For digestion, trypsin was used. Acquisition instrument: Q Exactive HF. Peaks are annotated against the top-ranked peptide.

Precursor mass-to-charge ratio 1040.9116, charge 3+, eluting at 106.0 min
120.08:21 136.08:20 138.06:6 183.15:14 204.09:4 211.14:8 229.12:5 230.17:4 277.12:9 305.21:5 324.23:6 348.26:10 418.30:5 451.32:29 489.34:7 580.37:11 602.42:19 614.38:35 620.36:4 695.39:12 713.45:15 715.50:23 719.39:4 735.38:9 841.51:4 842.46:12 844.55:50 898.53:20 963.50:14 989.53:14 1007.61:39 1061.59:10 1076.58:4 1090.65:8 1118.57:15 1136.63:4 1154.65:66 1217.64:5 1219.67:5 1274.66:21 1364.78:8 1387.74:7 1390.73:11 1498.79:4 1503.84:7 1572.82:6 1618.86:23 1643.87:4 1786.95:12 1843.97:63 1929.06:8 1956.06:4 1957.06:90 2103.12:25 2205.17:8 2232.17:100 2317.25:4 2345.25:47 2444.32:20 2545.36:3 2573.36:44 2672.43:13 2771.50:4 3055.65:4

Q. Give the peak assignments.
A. 451.32 -> y1+ +K(tmtpro) | 580.37 -> y2+ +E | 695.39 -> y3+ +D | 842.46 -> y4+ +F | 989.53 -> y5+ +F | 1118.57 -> y6+ +E | 1217.64 -> y7+ +V | 1274.66 -> y8+ +G | 1387.74 -> y9+ +L | 1572.82 -> y11+ +GQ | 1643.87 -> y12+ +A | 418.30 -> b1+ +(tmtpro)-L | 489.34 -> b2+ +A | 602.42 -> b3+ +I | 715.50 -> b4+ +I | 844.55 -> b5+ +E | 1007.61 -> b6+ +Y | 1154.65 -> b7+ +M(ox) | 1364.78 -> b9+ +PL | 1498.79 -> y10-NH3+ | 1090.65 -> b7-CH4SO+ | 1136.63 -> b7-H2O+ | 324.23 -> internal-PLL | 120.08 -> imm(F) | 136.08 -> imm(Y) | 305.21 -> tag ion

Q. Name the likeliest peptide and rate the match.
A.
- (tmtpro)-LAIIEYM(ox)PLLAGQLGVEFFDEK(tmtpro): 0.99

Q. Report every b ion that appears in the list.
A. b1, b2, b3, b4, b5, b6, b7 and b9.

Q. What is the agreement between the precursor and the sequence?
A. Computed m/z 1040.9111, giving +0.5 ppm error.

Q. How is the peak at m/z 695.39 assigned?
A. Peak m/z 695.39 -> y3+: the last 3 residues (DEK), charge 1+.

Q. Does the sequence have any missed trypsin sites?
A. No missed sites.